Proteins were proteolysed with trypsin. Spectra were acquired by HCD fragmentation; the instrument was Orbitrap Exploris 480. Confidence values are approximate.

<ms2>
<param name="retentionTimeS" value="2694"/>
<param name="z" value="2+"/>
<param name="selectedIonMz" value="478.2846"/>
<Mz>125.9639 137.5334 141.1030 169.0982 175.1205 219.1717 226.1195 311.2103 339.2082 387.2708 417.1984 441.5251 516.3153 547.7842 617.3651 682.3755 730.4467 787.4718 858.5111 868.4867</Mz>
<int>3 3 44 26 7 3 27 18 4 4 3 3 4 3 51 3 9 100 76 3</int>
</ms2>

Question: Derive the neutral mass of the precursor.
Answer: 954.555 Da, i.e. (m/z − 1.00728) × 2.

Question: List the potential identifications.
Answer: PAGITEIVR
Confidence: 0.99

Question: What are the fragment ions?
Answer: {"y1": 175.1205, "y3": 387.2708, "y4": 516.3153, "y5": 617.3651, "y6": 730.4467, "y7": 787.4718, "y8": 858.5111, "b2": 169.0982, "b3": 226.1195, "b4": 339.2082, "b7": 682.3755, "a2": 141.1030, "a4": 311.2103}

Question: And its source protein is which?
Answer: DsrE/DsrF-like family (DEACI_1552, A0A8S0W884), residues 110 to 118.

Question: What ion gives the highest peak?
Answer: m/z 787.4718: y7, the last 7 residues (GITEIVR), charge 1+.